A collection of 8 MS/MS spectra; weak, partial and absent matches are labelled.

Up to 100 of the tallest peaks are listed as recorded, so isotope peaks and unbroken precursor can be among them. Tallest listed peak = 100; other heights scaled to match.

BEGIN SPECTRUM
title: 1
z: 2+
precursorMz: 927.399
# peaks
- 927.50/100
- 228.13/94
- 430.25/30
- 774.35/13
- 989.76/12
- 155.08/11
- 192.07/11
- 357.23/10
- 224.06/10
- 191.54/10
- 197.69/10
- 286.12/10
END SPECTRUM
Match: LNVPGM[+15.9949]TEC[+71.0371]PSC[+71.0371]GEMK
P(correct): 0.30
Could also be: LNVPGMTEC[+71.0371]PSC[+71.0371]GEM[+15.9949]K 0.30
Fragment ions, assuming the first: 228.13 b2; 155.08 int(PG)

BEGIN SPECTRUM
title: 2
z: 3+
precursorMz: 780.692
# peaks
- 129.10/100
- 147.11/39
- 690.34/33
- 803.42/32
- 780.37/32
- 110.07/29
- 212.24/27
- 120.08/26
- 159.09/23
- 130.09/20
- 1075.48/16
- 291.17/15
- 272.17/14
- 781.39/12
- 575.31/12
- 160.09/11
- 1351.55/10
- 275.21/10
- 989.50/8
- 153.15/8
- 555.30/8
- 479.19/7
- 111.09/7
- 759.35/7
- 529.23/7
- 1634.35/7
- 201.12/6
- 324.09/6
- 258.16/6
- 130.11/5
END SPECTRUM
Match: RTVC[+71.0371]EENATM[+15.9949]EWIDGNIGSK
P(correct): 0.90
Could also be: none found
Fragment ions: 147.11 y1; 291.17 y3; 575.31 y6; 690.34 y7; 803.42 y8; 989.50 y9; 258.16 b2; 1075.48 b9; 1351.55 b11; 129.10 y1-H2O; 130.09 y1-NH3; 529.23 b9-H2O++; 201.12 int(TV); 159.09 immonium W; 130.11 y1-H2O isotope

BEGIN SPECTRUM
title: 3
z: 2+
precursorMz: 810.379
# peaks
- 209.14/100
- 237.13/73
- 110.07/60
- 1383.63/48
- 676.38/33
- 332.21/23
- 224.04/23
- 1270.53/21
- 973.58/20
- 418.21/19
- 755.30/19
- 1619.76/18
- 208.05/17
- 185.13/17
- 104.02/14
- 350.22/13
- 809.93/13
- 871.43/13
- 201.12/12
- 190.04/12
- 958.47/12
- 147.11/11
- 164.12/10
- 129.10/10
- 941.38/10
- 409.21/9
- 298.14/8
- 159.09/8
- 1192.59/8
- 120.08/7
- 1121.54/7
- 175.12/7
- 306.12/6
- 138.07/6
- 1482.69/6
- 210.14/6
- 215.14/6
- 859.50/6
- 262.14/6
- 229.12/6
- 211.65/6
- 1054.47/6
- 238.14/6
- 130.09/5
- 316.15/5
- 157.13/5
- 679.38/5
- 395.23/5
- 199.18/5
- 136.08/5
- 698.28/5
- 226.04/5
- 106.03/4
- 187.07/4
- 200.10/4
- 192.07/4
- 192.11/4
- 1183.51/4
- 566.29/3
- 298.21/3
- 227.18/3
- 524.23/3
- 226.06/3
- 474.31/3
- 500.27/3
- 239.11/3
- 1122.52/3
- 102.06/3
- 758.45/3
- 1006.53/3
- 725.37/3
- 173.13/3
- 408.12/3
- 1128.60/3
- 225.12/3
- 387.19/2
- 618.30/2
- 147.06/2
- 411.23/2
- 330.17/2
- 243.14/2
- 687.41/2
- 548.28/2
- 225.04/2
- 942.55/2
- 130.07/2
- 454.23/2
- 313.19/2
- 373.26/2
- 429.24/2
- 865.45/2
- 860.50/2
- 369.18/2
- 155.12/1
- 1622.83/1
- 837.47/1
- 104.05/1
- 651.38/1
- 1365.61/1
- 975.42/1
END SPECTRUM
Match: HVISELWGC[+71.0371]DFDK
P(correct): 0.90
Could also be: none found
Fragment ions: 147.11 y1; 262.14 y2; 409.21 y3; 524.23 y4; 698.28 y5; 755.30 y6; 941.38 y7; 1054.47 y8; 1183.51 y9; 1270.53 y10; 1383.63 y11; 1482.69 y12; 237.13 b2; 350.22 b3; 566.29 b5; 679.38 b6; 865.45 b7; 129.10 y1-H2O; 130.09 y1-NH3; 1365.61 y11-H2O; 332.21 b3-H2O; 548.28 b5-H2O; 209.14 a2; 651.38 a6; 837.47 a7; 173.13 int(IS-CO); 201.12 int(IS); 215.14 int(EL-CO); 225.12 int(EL-H2O); 243.14 int(EL); 330.17 int(ISE); 429.24 int(VISE); 102.06 immonium E; 110.07 immonium H; 120.08 immonium F; 159.09 immonium W; 210.14 a2 isotope; 238.14 b2 isotope

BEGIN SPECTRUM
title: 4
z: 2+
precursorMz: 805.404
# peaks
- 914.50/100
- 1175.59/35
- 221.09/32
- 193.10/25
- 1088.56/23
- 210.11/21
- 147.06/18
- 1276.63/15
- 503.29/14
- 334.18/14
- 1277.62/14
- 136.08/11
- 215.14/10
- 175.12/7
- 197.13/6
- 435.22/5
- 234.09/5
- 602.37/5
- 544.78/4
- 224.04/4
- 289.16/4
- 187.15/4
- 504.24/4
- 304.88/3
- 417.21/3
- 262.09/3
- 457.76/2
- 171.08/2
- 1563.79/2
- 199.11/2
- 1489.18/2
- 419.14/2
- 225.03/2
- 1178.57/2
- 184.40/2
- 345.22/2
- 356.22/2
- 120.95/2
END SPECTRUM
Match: GYLTSC[+71.0371]PTNVGTGLR
P(correct): 0.90
Could also be: none found
Fragment ions: 175.12 y1; 345.22 y3; 503.29 y5; 602.37 y6; 914.50 y9; 457.76 y9++; 1088.56 y10; 544.78 y10++; 1175.59 y11; 1276.63 y12; 221.09 b2; 334.18 b3; 435.22 b4; 417.21 b4-H2O; 193.10 a2; 187.15 int(LT-CO); 197.13 int(LT-H2O); 199.11 int(PT); 215.14 int(LT); 234.09 int(SC[+71.0371]-CO); 262.09 int(SC[+71.0371]); 136.08 immonium Y

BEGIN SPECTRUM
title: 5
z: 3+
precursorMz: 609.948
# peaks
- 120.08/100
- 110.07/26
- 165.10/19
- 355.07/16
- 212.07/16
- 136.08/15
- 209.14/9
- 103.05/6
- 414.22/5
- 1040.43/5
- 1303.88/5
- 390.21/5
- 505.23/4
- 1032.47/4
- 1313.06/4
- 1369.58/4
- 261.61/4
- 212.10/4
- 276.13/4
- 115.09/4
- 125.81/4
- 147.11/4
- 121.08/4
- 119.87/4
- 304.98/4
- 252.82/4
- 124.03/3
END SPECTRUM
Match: FQYIHVDEYQDTNR
P(correct): 0.90
Could also be: none found
Fragment ions: 390.21 y3; 505.23 y4; 1040.43 y8; 276.13 b2; 1032.47 b8; 414.22 int(YIH); 110.07 immonium H; 120.08 immonium F; 136.08 immonium Y; 121.08 immonium F isotope

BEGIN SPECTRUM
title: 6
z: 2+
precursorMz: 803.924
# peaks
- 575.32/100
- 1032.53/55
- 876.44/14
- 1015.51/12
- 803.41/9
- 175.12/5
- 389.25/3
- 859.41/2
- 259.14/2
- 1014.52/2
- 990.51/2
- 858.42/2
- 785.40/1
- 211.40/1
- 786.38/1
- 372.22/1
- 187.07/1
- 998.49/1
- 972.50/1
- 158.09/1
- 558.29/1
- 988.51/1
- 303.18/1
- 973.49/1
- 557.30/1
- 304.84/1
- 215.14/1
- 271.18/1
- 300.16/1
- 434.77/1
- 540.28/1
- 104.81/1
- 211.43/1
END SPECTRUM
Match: VFEAKTLLSEAENR
P(correct): 0.60
Could also be: none found
Fragment ions: 175.12 y1; 1032.53 y9; 575.32 b5; 158.09 y1-NH3; 1014.52 y9-H2O; 1015.51 y9-NH3; 557.30 b5-H2O; 558.29 b5-NH3; 215.14 int(TL)

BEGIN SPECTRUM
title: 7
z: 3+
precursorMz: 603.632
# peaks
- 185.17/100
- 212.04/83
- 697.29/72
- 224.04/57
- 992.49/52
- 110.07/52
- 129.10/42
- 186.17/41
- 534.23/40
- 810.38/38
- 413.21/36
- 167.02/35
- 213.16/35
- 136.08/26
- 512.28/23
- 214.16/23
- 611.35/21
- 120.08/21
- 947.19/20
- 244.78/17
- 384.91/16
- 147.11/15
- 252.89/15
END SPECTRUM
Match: [-17.0265]-QGIHDYIADTTVVHEK
P(correct): 0.90
Could also be: none found
Fragment ions: 147.11 y1; 413.21 y3; 512.28 y4; 611.35 y5; 534.23 b5; 697.29 b6; 810.38 b7; 129.10 y1-H2O; 110.07 immonium H; 136.08 immonium Y

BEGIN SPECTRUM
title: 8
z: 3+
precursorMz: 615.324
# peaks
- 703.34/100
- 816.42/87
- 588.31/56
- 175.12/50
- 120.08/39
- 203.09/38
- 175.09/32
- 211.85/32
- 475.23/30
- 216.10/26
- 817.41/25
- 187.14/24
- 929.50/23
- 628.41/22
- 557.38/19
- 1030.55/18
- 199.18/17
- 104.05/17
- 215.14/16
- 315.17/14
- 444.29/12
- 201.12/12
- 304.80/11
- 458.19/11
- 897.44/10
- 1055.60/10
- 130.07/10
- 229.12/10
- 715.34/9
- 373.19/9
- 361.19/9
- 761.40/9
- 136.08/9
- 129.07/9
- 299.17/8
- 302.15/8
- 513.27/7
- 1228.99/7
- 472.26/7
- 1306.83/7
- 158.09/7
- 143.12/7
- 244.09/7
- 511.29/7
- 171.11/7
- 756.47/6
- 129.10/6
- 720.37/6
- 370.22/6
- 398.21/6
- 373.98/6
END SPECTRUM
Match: MAVGLGADVTIIDLNADR
P(correct): 0.99
Could also be: none found
Fragment ions: 175.12 y1; 361.19 y3; 475.23 y4; 588.31 y5; 703.34 y6; 816.42 y7; 929.50 y8; 1030.55 y9; 203.09 b2; 302.15 b3; 472.26 b5; 715.34 b8; 158.09 y1-NH3; 458.19 y4-NH3; 897.44 b10-H2O; 175.09 a2; 129.07 int(GA); 143.12 int(AV-CO); 171.11 int(AV); 187.14 int(TI-CO); 201.12 int(VT); 215.14 int(TI); 229.12 int(ID); 244.09 int(GAD); 299.17 int(LNA); 104.05 immonium M

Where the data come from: Sample: Bacillus subtilis subsp. subtilis str. 168. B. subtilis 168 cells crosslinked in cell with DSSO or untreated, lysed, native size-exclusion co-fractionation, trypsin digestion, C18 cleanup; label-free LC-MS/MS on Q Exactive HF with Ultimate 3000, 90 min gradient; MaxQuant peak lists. For digestion, trypsin was used.